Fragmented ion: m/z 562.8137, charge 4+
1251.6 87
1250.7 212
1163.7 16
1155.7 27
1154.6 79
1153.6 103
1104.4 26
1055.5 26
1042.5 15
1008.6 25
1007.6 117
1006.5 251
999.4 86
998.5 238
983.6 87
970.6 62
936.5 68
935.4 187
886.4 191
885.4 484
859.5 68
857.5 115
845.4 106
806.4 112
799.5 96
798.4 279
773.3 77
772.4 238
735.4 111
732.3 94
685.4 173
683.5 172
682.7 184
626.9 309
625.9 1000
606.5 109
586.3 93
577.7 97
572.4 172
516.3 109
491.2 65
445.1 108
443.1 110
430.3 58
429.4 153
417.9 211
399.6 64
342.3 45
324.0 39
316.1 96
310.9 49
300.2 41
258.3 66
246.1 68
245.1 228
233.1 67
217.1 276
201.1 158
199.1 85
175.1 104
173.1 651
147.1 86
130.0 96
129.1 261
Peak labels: 129.1: y1-H2O+, 147.1: y1+, 173.1: a2+, 201.1: b2+, 417.9: y11+++, 443.1: b9++, 577.7: y10++, 586.3: b6+, 625.9: y11++, 682.7: y12++, 735.4: y6+, 772.4: b8+, 773.3: b8+ isotope, 806.4: y7+, 857.5: b17++, 885.4: b9+, 886.4: b9+ isotope, 935.4: y8+, 936.5: y8+ isotope, 998.5: b10+, 999.4: b10+ isotope, 1006.5: y9+, 1007.6: y9+ isotope, 1153.6: y10+, 1154.6: y10+ isotope, 1250.7: y11+, 1251.6: y11+ isotope
Peptide call: SLGRTAEGLLPFAEAEAFLKK
Chance of being right: 99%
Modifications: none
Monoisotopic mass: 2247.2263 Da
Error: -0.3 ppm
From protein: MAP7 domain-containing protein 1 (Map7d1, A2AJI0)
Protein's organism: Mus musculus
Measured neutral mass: 2247.226 Da
Order not fixed by the main ion series: S1-L2, G3-A6, E7-G8, E16-A17, F18-K20

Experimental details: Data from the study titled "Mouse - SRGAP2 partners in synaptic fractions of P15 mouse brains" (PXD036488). The sample was obtained from Mus musculus. The sample: strain: Swiss; material: brain synaptic membrane fraction; time: postnatal day 15; extract: co-immunoprecipitation, on-bead tryptic digest. The enzyme used for digestion was trypsin. Tandem mass spectra were obtained on Orbitrap Fusion by means of HCD fragmentation. Fragment m/z values are accurate only to about 0.5.